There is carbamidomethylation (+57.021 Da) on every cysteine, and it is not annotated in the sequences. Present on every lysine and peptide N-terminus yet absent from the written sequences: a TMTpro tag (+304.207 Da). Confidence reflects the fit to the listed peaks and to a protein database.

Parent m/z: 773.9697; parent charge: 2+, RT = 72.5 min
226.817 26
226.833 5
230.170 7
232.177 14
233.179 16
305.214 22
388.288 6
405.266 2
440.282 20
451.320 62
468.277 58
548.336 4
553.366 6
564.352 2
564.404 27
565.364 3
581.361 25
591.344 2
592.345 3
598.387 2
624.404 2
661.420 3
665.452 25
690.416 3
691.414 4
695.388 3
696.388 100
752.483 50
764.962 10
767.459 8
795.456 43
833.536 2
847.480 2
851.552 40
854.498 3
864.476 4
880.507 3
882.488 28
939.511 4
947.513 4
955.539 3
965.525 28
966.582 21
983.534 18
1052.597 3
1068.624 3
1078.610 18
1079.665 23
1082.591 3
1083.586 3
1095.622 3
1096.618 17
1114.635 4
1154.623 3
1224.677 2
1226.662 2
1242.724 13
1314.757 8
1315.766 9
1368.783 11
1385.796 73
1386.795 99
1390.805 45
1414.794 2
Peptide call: YLDVSTLK
ID confidence: secure, 99%
Precursor neutral mass: 1545.925 Da; Residues whose order the peaks leave open: none
Identified fragments: {"451.320": "y1", "564.404": "y2", "665.452": "y3", "752.483": "y4", "851.552": "y5", "966.582": "y6", "1079.665": "y7", "468.277": "b1", "581.361": "b2", "696.388": "b3", "795.456": "b4", "882.488": "b5", "983.534": "b6", "1096.618": "b7", "833.536": "y5-18", "864.476": "b5-18", "965.525": "b6-18", "1078.610": "b7-18", "440.282": "a1", "553.366": "a2", "767.459": "a4", "854.498": "a5", "955.539": "a6", "1068.624": "a7", "764.962": "p-18^2", "305.214": "cleaved tag"}

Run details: Proteins were cut into peptides with trypsin. Instrument for these spectra: Orbitrap Fusion Lumos.